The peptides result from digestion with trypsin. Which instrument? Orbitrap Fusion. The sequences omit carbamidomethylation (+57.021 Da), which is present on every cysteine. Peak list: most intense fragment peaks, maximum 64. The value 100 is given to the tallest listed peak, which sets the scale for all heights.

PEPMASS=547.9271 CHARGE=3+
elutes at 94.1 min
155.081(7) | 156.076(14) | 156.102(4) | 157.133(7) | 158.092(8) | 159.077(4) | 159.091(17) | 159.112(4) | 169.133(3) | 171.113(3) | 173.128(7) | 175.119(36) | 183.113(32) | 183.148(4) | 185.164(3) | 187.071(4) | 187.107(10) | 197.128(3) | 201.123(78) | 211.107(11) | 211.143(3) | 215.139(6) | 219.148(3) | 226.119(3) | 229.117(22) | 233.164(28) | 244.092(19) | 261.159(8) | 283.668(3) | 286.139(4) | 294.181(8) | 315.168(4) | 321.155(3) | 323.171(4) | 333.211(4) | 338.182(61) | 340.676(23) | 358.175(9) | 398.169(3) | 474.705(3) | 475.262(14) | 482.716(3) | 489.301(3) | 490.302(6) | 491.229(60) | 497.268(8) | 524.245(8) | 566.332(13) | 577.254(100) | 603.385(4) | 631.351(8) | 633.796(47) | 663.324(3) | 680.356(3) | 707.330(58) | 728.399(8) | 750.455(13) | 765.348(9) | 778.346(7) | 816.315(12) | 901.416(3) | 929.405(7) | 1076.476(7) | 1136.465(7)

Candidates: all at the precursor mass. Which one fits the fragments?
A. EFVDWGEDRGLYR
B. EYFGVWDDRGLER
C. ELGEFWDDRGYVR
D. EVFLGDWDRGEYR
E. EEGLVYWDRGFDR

D = EVFLGDWDRGEYR.

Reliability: very strong, 99%
Annotation:
158.09: y_1-NH3
159.08: internal-GE-CO
159.09: imm. W
171.11: internal-LG
175.12: y_1
187.07: internal-GE
201.12: a_2
211.11: b_2-H2O
229.12: b_2
233.16: internal-FL-CO
261.16: internal-FL
286.14: internal-LGD
321.16: y_2-NH3
338.18: y_2
340.68: y_5^2
358.18: b_3-H2O
482.72: y_7-NH3^2
491.23: y_7^2
524.25: y_4
577.25: y_9^2
633.80: y_10^2
663.32: y_5-NH3
707.33: y_11^2
778.35: y_6-NH3
1136.47: y_9-NH3